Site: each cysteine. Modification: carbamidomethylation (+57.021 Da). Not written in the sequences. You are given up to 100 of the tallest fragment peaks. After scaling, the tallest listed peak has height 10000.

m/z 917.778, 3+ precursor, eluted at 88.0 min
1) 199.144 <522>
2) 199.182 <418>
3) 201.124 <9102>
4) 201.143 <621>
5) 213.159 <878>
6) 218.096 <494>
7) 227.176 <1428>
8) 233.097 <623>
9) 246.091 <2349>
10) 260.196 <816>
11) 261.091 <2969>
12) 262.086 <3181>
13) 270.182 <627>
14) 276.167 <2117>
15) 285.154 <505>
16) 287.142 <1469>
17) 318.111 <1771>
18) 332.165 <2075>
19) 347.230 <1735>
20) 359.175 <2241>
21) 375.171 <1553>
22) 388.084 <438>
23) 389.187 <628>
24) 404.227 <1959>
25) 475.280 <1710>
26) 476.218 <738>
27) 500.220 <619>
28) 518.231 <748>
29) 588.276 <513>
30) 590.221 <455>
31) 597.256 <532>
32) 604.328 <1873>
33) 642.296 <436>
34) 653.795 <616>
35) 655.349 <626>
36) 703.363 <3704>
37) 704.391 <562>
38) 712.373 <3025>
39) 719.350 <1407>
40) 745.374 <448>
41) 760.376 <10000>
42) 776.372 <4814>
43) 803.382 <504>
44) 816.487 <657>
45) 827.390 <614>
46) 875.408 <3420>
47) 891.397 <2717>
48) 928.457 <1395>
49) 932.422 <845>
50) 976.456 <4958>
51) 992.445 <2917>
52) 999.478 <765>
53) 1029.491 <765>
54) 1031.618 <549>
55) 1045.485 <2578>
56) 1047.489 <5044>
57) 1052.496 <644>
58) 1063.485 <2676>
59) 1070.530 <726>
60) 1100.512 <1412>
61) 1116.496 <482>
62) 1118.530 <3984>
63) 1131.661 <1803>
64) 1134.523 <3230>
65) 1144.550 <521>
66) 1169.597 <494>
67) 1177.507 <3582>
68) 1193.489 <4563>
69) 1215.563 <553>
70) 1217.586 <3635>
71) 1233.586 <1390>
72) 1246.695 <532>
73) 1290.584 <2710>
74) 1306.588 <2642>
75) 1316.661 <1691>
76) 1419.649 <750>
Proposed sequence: NMITGAAQM(+31.99)DGAILVVAATDGPM(+15.99)AQTR (confidence 85%)
Modifications: dioxidation on M9 and oxidation on M23
Formula: C112H191N33O41S3
Theoretical neutral mass: 2750.3037 Da
Matched intensity: 31%
Bonds covered: 15 of 26
Assignments: {"218.10": "a(2)", "246.09": "b(2)", "270.18": "VVA internal", "276.17": "y(2)", "359.18": "b(3)", "404.23": "y(3)", "500.22": "b(5)-NH3", "588.28": "b(6)", "642.30": "b(7)-NH3", "655.35": "y(6)-CH4SO", "712.37": "y(7)-CH4SO", "719.35": "y(6)", "776.37": "y(7)", "891.40": "y(8)", "992.45": "y(9)", "1063.49": "y(10)", "1070.53": "y(11)-CH4SO", "1134.52": "y(11)", "1169.60": "y(12)-CH4SO", "1193.49": "b(12)", "1233.59": "y(12)", "1306.59": "b(13)", "1419.65": "b(14)"}

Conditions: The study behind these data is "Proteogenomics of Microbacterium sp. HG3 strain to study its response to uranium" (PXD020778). The sample under study is from Microbacterium sp. The sample: strain: HG3. Proteolytic enzyme: trypsin. Data acquired on Q Exactive HF.